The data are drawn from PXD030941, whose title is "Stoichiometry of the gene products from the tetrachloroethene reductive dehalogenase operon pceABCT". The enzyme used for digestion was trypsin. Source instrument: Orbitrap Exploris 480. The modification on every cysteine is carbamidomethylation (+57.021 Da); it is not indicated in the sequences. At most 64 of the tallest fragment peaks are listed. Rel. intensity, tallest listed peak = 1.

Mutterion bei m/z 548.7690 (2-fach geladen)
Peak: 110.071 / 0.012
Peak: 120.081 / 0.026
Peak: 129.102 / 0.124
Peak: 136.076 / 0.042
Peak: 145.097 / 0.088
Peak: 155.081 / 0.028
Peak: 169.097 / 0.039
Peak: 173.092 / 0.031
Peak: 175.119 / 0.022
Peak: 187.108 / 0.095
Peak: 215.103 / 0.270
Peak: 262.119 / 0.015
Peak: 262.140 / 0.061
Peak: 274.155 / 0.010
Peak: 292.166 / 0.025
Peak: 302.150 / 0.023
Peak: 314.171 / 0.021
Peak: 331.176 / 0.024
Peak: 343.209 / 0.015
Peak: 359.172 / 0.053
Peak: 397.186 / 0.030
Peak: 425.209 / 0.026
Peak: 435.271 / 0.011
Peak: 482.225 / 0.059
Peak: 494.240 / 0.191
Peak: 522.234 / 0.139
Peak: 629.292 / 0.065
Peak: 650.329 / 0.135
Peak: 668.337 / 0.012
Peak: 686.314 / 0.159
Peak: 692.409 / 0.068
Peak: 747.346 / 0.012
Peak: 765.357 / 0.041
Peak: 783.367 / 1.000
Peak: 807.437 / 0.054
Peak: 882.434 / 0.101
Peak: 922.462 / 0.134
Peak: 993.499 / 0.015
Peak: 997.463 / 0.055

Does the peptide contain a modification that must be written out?
No modification to report.

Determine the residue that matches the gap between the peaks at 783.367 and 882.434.
The gap is 99.067, which matches valine (V), residue mass 99.068.

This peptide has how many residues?
Residue count: 10.

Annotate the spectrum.
120.081 = immonium F; 136.076 = immonium Y; 155.081 = internal PG; 187.108 = a2; 215.103 = b2; 262.119 = internal GFG; 262.140 = y2; 292.166 = internal YK; 302.150 = internal PGF; 314.171 = b3; 359.172 = internal PGFG; 482.225 = y4; 522.234 = internal PGFGY; 629.292 = y5; 650.329 = internal PGFGYK; 686.314 = y6; 765.357 = y7-H2O; 783.367 = y7; 882.434 = y8; 997.463 = y9

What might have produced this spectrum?
VDVPGFGYKD
How sure: confident, 99%

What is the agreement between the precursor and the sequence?
Taking 548.7691 as the calculated m/z, the error equals -0.2 ppm.

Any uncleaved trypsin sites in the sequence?
The peptide has 1, after K9.

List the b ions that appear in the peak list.
b2 and b3.

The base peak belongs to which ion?
The peak at m/z 783.367 is assigned to y7, which represents the last 7 residues (PGFGYKD), charge 1+.